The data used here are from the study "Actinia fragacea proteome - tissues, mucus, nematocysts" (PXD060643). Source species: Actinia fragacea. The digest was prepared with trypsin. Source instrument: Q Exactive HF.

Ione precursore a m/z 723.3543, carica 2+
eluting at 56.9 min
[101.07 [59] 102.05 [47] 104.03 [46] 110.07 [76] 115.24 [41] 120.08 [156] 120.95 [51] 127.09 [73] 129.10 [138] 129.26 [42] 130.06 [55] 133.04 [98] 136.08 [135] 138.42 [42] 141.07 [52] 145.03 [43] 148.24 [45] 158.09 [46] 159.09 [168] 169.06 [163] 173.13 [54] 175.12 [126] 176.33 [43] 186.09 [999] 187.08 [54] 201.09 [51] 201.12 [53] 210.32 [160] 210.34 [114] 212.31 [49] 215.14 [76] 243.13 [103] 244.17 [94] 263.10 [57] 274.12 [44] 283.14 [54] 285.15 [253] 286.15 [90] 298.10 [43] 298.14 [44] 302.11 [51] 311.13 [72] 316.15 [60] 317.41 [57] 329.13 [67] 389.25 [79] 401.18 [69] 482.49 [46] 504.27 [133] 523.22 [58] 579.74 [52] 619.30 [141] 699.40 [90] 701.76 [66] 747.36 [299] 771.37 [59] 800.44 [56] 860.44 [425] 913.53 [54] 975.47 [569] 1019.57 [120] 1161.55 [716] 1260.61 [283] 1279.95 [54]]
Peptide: GQVWDLQDDLTR (0.99)
Mods: none
Molecular formula: C62H96N18O22
Explained intensity: 61%
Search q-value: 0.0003
Protein: GRIP and coiled-coil domain-containing protein 2-like (LOC116301995, A0A6P8IJG5)
Residues: 2072-2083
Measured neutral mass: 1444.694 Da
Explained peaks:
  175.12 y1+
  389.25 y3+
  504.27 y4+
  619.30 y5+
  747.36 y6+
  860.44 y7+
  975.47 y8+
  1161.55 y9+
  1260.61 y10+
  186.09 b2+
  285.15 b3+
  169.06 b2-NH3+
  158.09 a2+
  215.14 int. LT
  286.15 int. VW
  302.11 int. WD
  401.18 int. VWD
  101.07 imm. Q
  159.09 imm. W